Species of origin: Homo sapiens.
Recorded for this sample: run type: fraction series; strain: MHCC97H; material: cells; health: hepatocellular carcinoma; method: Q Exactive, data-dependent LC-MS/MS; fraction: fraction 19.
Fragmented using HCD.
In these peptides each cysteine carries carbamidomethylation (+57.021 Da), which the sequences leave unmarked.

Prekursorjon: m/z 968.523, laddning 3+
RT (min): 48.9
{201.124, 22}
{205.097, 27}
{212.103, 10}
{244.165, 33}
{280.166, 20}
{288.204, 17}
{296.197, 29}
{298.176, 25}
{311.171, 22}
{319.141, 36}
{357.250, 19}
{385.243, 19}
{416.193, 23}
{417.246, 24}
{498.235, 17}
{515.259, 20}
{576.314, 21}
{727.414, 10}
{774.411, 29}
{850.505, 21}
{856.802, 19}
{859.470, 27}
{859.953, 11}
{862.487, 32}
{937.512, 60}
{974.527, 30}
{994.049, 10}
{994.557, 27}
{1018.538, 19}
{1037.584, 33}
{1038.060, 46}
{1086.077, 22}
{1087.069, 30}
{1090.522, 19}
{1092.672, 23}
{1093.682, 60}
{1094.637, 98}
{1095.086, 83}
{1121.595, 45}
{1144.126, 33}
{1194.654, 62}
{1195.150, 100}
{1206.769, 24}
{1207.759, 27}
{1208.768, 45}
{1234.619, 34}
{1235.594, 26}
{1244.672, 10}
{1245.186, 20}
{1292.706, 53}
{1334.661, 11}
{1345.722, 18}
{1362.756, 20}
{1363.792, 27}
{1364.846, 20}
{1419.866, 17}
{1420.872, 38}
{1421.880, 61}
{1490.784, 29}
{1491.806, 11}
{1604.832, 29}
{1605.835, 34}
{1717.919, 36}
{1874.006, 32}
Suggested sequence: GFNPVTVNSLGVLNGAQLFSLNKDELR picked at isotope +1
Confidence in the match: 90%
Theoretical neutral mass: 2901.5349 Da | Explained intensity: 47% | From protein: Epidermal growth factor receptor kinase substrate 8 (EPS8, Q12929) | Protein's organism: Homo sapiens | Precursor neutral mass: 2902.547 Da (M+1 peak) | Order not shown by the fragments: G1-F2, V7-S9, G11-V12, G15-A16, Q17-L18, S20-L21, N22-D24, L26-R27
Fragment matches:
{201.124, 22} (unknown)
{205.097, 27} (b2)
{212.103, 10} (unknown)
{244.165, 33} (unknown)
{280.166, 20} (int PVT-H2O)
{288.204, 17} (y2)
{296.197, 29} (unknown)
{298.176, 25} (int PVT)
{311.171, 22} (int NPV)
{319.141, 36} (b3)
{357.250, 19} (unknown)
{385.243, 19} (unknown)
{416.193, 23} (b4)
{417.246, 24} (y3)
{498.235, 17} (b5-NH3)
{515.259, 20} (b5)
{576.314, 21} (unknown)
{727.414, 10} (unknown)
{774.411, 29} (y6)
{850.505, 21} (unknown)
{856.802, 19} (unknown)
{859.470, 27} (y15^2)
{859.953, 11} (unknown)
{862.487, 32} (unknown)
{937.512, 60} (y17^2)
{974.527, 30} (y8)
{994.049, 10} (y18^2)
{994.557, 27} (y18^2 isotope)
{1018.538, 19} (unknown)
{1037.584, 33} (unknown)
{1038.060, 46} (unknown)
{1086.077, 22} (y20-NH3^2)
{1087.069, 30} (unknown)
{1090.522, 19} (unknown)
{1092.672, 23} (unknown)
{1093.682, 60} (unknown)
{1094.637, 98} (unknown)
{1095.086, 83} (unknown)
{1121.595, 45} (y9)
{1144.126, 33} (y21^2)
{1194.654, 62} (y22^2)
{1195.150, 100} (y22^2 isotope)
{1206.769, 24} (unknown)
{1207.759, 27} (unknown)
{1208.768, 45} (unknown)
{1234.619, 34} (unknown)
{1235.594, 26} (unknown)
{1244.672, 10} (unknown)
{1245.186, 20} (unknown)
{1292.706, 53} (y24^2)
{1334.661, 11} (unknown)
{1345.722, 18} (y11-NH3)
{1362.756, 20} (y11)
{1363.792, 27} (unknown)
{1364.846, 20} (unknown)
{1419.866, 17} (unknown)
{1420.872, 38} (unknown)
{1421.880, 61} (unknown)
{1490.784, 29} (y13)
{1491.806, 11} (unknown)
{1604.832, 29} (y14)
{1605.835, 34} (y14 isotope)
{1717.919, 36} (y15)
{1874.006, 32} (y17)